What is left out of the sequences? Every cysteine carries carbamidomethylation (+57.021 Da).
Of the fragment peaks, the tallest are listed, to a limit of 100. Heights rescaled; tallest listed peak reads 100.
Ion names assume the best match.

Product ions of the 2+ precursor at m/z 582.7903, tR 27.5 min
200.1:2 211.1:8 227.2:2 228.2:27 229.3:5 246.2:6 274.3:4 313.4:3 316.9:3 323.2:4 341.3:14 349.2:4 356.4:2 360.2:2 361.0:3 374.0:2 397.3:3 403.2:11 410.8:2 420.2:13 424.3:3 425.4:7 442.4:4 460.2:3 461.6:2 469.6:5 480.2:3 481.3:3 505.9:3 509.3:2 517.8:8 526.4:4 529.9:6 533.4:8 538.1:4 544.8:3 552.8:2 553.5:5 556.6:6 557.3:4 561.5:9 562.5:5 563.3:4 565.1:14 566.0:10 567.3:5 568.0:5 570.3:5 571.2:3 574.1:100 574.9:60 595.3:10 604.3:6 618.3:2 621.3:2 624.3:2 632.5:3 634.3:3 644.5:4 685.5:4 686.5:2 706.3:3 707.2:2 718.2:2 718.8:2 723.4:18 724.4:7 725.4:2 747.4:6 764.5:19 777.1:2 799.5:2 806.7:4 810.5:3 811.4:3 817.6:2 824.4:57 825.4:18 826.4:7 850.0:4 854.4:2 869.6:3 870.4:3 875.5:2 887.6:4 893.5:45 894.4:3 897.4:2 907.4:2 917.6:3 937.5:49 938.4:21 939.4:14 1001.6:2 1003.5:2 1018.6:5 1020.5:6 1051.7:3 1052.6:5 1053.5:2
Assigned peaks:
ion	m/z
b2-NH3	211.1
b2	228.2
b3-H2O	323.2
b3	341.3
y3	349.2
b4-H2O	424.3
b4-NH3	425.4
b4	442.4
y4	480.2
b5	570.3
p-H2O++	574.1
y5	595.3
y6-NH3	706.3
y6	723.4
y6 iso1	724.4
b7-NH3	799.5
y7	824.4
y7 iso1	825.4
b8-H2O	869.6
y8	937.5
y8 iso1	938.4
b9-NH3	1001.6
Peptide call: INLTQDMAMK (99%)
Molecular formula: C48H85N13O16S2; Monoisotopic mass: 1163.5679 Da; Precursor error: -1.6 ppm; Stretches of unproven order: I1-N2, A8-K10

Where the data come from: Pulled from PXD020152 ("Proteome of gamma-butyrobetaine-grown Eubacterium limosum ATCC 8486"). The sample comes from Eubacterium limosum. Sample conditions: strain: ATCC 8486; genome: CP019962.1; material: cells; treatment: gamma-butyrobetaine as growth substrate; dose: 50 mM; medium: defined anaerobic low salt medium. The digest was prepared with trypsin. Instrument used: Orbitrap Fusion. MS2 resolution: low (0.5 m/z tolerance).